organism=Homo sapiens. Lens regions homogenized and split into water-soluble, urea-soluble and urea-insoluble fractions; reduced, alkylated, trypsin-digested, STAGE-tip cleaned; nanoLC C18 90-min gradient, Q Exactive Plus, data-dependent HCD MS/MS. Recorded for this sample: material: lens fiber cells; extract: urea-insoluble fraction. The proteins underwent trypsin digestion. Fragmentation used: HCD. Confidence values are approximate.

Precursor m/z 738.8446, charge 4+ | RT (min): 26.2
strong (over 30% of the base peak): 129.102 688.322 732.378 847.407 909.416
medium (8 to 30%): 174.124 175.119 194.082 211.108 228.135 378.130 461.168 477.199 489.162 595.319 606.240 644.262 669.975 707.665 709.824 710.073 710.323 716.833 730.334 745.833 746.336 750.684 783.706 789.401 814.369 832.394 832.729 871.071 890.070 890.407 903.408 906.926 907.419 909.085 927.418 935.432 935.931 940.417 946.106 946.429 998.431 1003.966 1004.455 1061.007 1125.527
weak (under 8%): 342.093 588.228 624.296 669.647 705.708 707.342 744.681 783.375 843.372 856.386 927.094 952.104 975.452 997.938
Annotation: y1 at 175.119, y5 at 595.319, y6 at 732.378, y7 at 847.407, y11^2 at 688.322, y14^2 at 906.926, y15^2 at 935.432, y16^2 at 1003.966, y16^3 at 669.647, y17^3 at 707.342, y19^3 at 783.375, y20^3 at 832.394, y22^3 at 909.085, b2 at 228.135, b2-17 at 211.108, b5-17 at 588.228, DDF internal at 378.130, DDFV internal at 477.199, y19^3 13C at 783.706, y20^3 13C at 832.729, y22^3 13C at 909.416, y15^2 13C at 935.931
Assignment: VQDDFVEIHGK(cm)HNERQDDHGYISR 70%; or another sequence or form 30%
Measured neutral mass: 2951.349 Da